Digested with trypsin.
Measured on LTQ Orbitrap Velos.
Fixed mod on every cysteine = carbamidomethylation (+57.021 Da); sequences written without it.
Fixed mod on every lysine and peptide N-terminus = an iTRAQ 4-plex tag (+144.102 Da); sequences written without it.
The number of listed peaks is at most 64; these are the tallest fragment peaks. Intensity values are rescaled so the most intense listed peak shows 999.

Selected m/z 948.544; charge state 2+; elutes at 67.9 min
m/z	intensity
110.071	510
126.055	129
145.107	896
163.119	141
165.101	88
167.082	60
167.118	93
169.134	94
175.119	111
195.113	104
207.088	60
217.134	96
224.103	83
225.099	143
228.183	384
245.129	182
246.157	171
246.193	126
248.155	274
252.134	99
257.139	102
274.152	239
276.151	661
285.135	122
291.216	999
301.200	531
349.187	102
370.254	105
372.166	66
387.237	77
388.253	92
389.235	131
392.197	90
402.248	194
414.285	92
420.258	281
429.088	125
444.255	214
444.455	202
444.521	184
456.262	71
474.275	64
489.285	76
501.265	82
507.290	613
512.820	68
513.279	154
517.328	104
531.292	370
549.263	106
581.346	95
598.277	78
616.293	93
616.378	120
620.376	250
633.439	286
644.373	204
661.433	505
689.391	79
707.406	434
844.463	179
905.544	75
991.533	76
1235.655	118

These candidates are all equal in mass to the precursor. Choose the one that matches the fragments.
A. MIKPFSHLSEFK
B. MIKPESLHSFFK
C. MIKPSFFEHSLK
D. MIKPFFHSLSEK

Option: D; peptide: MIKPFFHSLSEK. Matched b and y ions: 7 for A, 5 for B, 5 for C and 11 for D.

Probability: 0.99
Marked peaks: 291.216 -> y1 | 276.151 -> b1 | 507.290 -> y3 | 110.071 -> imm(H) | 661.433 -> b3 | 707.406 -> y5 | 633.439 -> a3 | 420.258 -> y2 | 248.155 -> a1 | 620.376 -> y4 | 402.248 -> y2-H2O | 245.129 -> internal PF | 844.463 -> y6 | 225.099 -> internal HS | 389.235 -> b2 | 285.135 -> internal FH | 1235.655 -> y9 | 517.328 -> internal KPF | 257.139 -> internal FH-CO | 217.134 -> internal PF-CO | 616.293 -> internal PFFHS | 392.197 -> internal PFF | 689.391 -> y5-H2O | 991.533 -> y7 | 372.166 -> internal FHS | 207.088 -> internal HS-H2O